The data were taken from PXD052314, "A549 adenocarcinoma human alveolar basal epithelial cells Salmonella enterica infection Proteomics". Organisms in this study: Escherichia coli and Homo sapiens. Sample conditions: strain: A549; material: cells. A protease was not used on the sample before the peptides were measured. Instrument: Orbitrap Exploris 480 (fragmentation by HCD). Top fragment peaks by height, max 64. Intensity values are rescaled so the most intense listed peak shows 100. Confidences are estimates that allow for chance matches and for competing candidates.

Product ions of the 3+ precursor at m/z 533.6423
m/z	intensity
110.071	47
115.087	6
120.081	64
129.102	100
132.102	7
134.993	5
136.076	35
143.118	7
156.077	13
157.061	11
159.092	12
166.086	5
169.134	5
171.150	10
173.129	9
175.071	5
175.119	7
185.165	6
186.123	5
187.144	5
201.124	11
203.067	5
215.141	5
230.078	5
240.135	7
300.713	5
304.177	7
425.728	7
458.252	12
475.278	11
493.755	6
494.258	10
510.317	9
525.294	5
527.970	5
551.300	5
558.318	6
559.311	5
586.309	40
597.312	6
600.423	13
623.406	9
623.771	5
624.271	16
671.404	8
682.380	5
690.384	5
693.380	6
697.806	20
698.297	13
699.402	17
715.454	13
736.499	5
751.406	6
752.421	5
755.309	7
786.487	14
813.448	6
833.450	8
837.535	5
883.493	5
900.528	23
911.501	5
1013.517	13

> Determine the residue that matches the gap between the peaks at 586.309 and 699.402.
The observed gap, 113.093, agrees with the residue mass of leucine or isoleucine (L/I), 113.084.

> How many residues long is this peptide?
14 residues in total.

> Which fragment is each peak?
y5 600.423, y5(2+) 300.713, y6 715.454, y7 786.487, y8 900.528, b2 304.177, b4 458.252, b5 586.309, b6 699.402, b7 813.448, y8-NH3 883.493, b6-NH3 682.380, b12-NH3(2+) 690.384, a5 558.318, a6 671.404, precursor-NH3(3+) 527.970, immonium F 120.081

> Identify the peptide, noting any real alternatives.
RFPGQLNADLRKLA - high

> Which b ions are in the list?
b2, b4, b5, b6 and b7.

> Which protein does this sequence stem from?
Tubulin beta-3 chain (TUBB3, Q13509, Homo sapiens), residues 241 to 254 (not unique: other genes encoding it, 9).

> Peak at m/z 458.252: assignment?
Ion: b4. m/z: 458.252. Corresponds to the first 4 residues (RFPG), charge 1+.

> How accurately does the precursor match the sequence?
That is an error of -0.1 ppm, since the calculated m/z is 533.6424.